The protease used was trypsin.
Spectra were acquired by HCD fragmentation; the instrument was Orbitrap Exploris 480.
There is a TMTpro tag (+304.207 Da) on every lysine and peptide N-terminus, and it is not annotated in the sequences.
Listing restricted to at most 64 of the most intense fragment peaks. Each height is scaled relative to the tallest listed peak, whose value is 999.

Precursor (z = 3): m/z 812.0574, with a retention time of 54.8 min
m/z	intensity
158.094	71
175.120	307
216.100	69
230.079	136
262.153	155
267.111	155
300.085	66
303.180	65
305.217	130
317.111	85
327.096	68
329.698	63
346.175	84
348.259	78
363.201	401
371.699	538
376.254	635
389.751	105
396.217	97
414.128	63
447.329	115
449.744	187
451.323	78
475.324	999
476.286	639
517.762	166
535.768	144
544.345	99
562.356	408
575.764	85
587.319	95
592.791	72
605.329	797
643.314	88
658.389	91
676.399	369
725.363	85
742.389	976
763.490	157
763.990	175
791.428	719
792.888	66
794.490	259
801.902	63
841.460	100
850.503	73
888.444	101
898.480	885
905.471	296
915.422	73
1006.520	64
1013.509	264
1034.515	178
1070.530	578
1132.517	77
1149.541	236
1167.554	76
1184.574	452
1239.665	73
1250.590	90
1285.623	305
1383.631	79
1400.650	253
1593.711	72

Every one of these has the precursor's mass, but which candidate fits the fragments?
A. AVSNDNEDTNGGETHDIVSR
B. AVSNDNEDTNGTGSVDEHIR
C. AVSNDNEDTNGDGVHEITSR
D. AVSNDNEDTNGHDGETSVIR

It is C, AVSNDNEDTNGDGVHEITSR. Matched b and y ions: 19 for A, 18 for B, 29 for C and 18 for D.

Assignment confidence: 0.99
Interpreted peaks: 175.120 = y1, 262.153 = y2, 363.201 = y3, 476.286 = y4, 605.329 = y5, 742.389 = y6, 371.699 = y6++, 841.460 = y7, 898.480 = y8, 449.744 = y8++, 1013.509 = y9, 1070.530 = y10, 535.768 = y10++, 1184.574 = y11, 592.791 = y11++, 1285.623 = y12, 643.314 = y12++, 1400.650 = y13, 376.254 = b1, 475.324 = b2, 562.356 = b3, 676.399 = b4, 791.428 = b5, 905.471 = b6, 1034.515 = b7, 1149.541 = b8, 1250.590 = b9, 1593.711 = b13, 915.422 = b15++, 158.094 = y1-NH3, 346.175 = y3-NH3, 587.319 = y5-H2O, 725.363 = y6-NH3, 1167.554 = y11-NH3, 1383.631 = y13-NH3, 544.345 = b3-H2O, 658.389 = b4-H2O, 888.444 = b6-NH3, 1132.517 = b8-NH3, 348.259 = a1, 447.329 = a2, 1006.520 = a7, 216.100 = internal-TN, 230.079 = internal-ND, 267.111 = internal-HE, 317.111 = internal-SND, 305.217 = tag ion